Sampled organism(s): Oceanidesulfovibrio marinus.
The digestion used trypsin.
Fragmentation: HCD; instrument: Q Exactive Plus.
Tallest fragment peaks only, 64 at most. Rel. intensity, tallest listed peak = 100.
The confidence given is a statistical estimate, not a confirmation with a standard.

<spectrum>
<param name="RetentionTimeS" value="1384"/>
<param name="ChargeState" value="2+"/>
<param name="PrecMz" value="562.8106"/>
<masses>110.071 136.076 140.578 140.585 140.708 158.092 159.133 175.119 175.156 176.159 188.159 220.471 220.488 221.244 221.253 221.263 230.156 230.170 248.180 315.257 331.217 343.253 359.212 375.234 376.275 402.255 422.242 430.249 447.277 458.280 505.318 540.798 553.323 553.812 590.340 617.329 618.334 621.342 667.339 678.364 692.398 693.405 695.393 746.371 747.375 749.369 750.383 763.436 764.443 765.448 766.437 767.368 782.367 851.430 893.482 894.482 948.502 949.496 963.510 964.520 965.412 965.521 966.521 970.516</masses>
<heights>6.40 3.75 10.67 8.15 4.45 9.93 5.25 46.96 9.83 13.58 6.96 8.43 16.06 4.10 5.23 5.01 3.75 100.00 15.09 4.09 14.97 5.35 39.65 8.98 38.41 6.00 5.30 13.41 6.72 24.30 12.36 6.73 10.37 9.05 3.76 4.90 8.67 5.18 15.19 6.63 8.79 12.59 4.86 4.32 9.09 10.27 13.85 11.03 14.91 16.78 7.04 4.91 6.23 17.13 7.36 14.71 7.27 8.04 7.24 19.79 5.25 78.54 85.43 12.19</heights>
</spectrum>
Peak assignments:
| m/z | ion |
|---|---|
| 230.17 | intact tag |
| 175.12 | y(1) |
| 458.28 | b(2) |
| 851.43 | b(5) |
| 667.34 | y(5) |
| 750.38 | b(4) |
| 158.09 | y(1)-NH3 |
| 375.23 | y(3) |
| 782.37 | y(6) |
| 343.25 | b(1) |
| 621.34 | b(3) |
| 315.26 | a(1) |
| 136.08 | Imm-Y |
First choice: [+229.1629]-IDYETVR, 0.99
Molecular formula: C47[13C]4H82N11[15N]O16 | Error: -0.9 ppm | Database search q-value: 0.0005 | Precursor neutral mass: 1123.607 Da